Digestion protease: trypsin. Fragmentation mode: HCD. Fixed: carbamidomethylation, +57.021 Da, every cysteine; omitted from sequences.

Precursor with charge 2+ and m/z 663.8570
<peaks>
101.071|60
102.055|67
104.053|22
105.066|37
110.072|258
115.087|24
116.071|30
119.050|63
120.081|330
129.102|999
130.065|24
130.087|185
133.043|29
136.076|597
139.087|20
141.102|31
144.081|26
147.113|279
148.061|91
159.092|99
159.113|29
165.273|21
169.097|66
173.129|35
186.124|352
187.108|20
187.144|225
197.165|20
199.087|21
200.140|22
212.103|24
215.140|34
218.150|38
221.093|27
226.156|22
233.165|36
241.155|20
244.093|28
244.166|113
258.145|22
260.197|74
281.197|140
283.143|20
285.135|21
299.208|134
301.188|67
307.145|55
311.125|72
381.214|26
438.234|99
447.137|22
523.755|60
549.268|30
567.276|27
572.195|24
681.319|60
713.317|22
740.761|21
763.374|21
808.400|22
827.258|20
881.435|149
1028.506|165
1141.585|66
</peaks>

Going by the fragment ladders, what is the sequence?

Precursor neutral mass is 1325.699 Da (m/z 663.8570, charge state 2+).

y ladder, starting at 19.018 for water plus a proton, read from the C-terminus:
y1 147.113: +128.095 = K
y2 218.150: +71.037 = A
y3 381.214: +163.064 = Y
y4 438.234: +57.020 = G
y5 567.276: +129.042 = E
y6 681.319: +114.043 = N
y8 881.435: +200.116 = a gap that could be L/I + S, or T + V
y9 1028.506: +147.071 = F
y10 1141.585: +113.079 = L/I
Remainder from the last y ion to MH+: 185.12 = a gap that could be G + K

b series read N-terminus first; origin at a proton (1.007):
b2 186.124: +185.117 = a gap that could be G + K
b3 299.208: +113.084 = L/I

So far the sequence reads [gap 185.117]LF[gap 200.116]NEGYAK, with masses in place of the unread parts. Mass does not tell L from I, so L stands for either.

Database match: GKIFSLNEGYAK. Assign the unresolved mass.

Gap 185.117 -> GK (185.116)
Gap 200.116 -> SL (200.116)
The peptide's calculated mass is 1325.698 Da.

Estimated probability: 0.99
Matched peaks: 147.113 -> y1 | 218.150 -> y2 | 381.214 -> y3 | 438.234 -> y4 | 567.276 -> y5 | 681.319 -> y6 | 881.435 -> y8 | 1028.506 -> y9 | 1141.585 -> y10 | 186.124 -> b2 | 299.208 -> b3 | 129.102 -> y1-H2O | 130.087 -> y1-NH3 | 200.140 -> y2-H2O | 549.268 -> y5-H2O | 169.097 -> b2-NH3 | 281.197 -> b3-H2O | 221.093 -> internal GY | 244.093 -> internal NE | 102.055 -> imm. E | 120.081 -> imm. F | 136.076 -> imm. Y